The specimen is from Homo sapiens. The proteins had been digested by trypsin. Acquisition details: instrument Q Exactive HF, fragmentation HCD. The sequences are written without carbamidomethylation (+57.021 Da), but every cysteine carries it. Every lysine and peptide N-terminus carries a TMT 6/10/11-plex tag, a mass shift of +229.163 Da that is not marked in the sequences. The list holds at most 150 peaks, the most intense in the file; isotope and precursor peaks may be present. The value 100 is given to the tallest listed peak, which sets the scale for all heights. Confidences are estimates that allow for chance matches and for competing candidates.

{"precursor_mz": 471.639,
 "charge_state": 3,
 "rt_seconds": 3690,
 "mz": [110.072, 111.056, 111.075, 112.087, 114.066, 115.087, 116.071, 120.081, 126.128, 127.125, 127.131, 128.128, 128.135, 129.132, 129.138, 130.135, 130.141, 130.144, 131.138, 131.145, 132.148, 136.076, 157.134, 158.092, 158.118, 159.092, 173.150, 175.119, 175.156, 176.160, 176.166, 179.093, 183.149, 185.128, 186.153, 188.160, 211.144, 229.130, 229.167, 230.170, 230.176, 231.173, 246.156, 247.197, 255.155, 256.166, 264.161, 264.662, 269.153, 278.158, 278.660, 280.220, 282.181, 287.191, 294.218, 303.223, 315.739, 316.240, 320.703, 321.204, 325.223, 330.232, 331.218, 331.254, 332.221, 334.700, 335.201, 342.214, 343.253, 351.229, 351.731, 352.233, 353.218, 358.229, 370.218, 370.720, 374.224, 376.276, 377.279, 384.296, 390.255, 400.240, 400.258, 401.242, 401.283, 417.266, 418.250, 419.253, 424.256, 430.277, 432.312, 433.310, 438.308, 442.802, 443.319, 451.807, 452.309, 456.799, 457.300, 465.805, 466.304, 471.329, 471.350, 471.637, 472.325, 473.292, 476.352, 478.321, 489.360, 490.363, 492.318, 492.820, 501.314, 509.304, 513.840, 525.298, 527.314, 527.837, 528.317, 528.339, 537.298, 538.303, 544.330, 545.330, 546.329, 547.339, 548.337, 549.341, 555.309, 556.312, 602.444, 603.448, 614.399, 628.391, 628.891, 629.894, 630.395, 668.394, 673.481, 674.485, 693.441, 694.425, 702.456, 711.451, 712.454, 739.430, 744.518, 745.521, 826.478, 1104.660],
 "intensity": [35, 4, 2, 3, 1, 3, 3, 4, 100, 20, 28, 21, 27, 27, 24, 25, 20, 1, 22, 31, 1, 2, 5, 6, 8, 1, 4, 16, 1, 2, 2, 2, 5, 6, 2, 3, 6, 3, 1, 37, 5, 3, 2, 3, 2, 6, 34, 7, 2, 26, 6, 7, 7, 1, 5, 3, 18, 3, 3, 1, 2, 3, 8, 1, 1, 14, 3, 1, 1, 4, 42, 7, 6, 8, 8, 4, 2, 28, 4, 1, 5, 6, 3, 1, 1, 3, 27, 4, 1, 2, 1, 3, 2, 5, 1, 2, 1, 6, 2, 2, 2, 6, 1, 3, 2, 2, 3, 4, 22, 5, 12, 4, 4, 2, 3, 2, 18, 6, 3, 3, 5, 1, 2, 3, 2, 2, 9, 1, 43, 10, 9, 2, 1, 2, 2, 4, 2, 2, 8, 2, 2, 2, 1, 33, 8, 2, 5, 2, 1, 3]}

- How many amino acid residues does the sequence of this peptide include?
  9 residues.

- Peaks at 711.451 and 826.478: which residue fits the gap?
  The residue mass of aspartate (D) is 115.027, which matches the gap of 115.027.

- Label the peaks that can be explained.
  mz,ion
175.119,y1+ +R
246.156,y2+ +A
430.277,y4+ +AL
501.314,y5+ +A
614.399,y6+ +L
711.451,y7+ +P
826.478,y8+ +D
294.218,b1++ +K
702.456,b2+ +D
351.731,b2++
400.258,b3++ +P
456.799,b4++ +L
492.318,b5++ +A
527.837,b6++ +A
158.092,y1-NH3+
229.130,y2-NH3+
342.214,y3-NH3+
694.425,y7-NH3+
471.637,parent+++
256.166,int. LAA
282.181,int. PLA
353.218,int. PLAA
466.304,int. PLAAL
112.087,imm. R-NH3
230.170,intact tag
126.128,reporter
127.125,reporter
127.131,reporter
128.128,reporter
128.135,reporter
129.132,reporter
129.138,reporter
130.135,reporter
130.141,reporter
130.144,reporter
131.138,reporter
131.145,reporter
132.148,reporter isotope
231.173,intact tag isotope
352.233,b2++ isotope
457.300,b4++ isotope
492.820,b5++ isotope
528.339,b6++ isotope
712.454,y7+ isotope

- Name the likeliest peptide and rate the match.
  1) KDPLAALAR (98%)

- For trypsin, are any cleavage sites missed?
  No cut occurred after K1, so the count is 1.

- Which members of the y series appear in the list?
  y1, y2, y4, y5, y6, y7 and y8.